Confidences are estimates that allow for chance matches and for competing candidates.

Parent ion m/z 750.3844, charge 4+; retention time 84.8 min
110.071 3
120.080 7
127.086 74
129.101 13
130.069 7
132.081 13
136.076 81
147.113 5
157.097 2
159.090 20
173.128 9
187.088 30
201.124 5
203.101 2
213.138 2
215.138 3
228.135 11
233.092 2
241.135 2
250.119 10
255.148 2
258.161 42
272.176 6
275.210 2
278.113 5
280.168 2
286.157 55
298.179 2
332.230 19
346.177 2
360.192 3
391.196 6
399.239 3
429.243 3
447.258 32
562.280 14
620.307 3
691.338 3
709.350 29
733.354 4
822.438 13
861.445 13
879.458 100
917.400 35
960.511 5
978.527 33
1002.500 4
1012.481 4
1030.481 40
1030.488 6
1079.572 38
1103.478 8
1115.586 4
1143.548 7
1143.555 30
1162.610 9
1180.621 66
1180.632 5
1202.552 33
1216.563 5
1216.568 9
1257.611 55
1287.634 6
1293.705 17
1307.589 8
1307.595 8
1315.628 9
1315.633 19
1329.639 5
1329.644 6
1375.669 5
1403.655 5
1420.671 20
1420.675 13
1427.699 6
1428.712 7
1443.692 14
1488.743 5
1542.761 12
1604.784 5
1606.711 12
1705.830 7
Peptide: VWLSFTHDTDILNYLTTVGLFDDGKK (secure)
Molecular formula: C139H208N32O42; Cleavages seen: 18 of 25; Neutral mass: 2997.508 Da; Order taken from the database: V1-W2, S4-D10
Assigned peaks: 110.071 immonium H, 120.080 immonium F, 129.101 y1-H2O, 136.076 immonium Y, 147.113 y1, 157.097 VG internal, 159.090 immonium W, 173.128 LS-CO internal, 201.124 LS internal, 203.101 TT internal, 215.138 LT internal, 228.135 LN internal, 250.119 NY-CO internal, 258.161 a2, 275.210 y2, 278.113 NY internal, 286.157 b2, 332.230 y3, 346.177 y6-H2O²⁺, 391.196 LNY internal, 399.239 b3, 429.243 y4-H2O, 447.258 y4, 562.280 y5, 691.338 y6-H2O, 709.350 y6, 822.438 y7, 861.445 y8-H2O, 879.458 y8, 960.511 y9-H2O, 978.527 y9, 1002.500 b17-NH3²⁺, 1079.572 y10, 1162.610 y11-H2O, 1180.621 y11, 1202.552 b10, 1287.634 a11, 1293.705 y12, 1315.633 b11, 1428.712 b12, 1542.761 b13, 1705.830 b14

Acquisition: Enzyme: trypsin.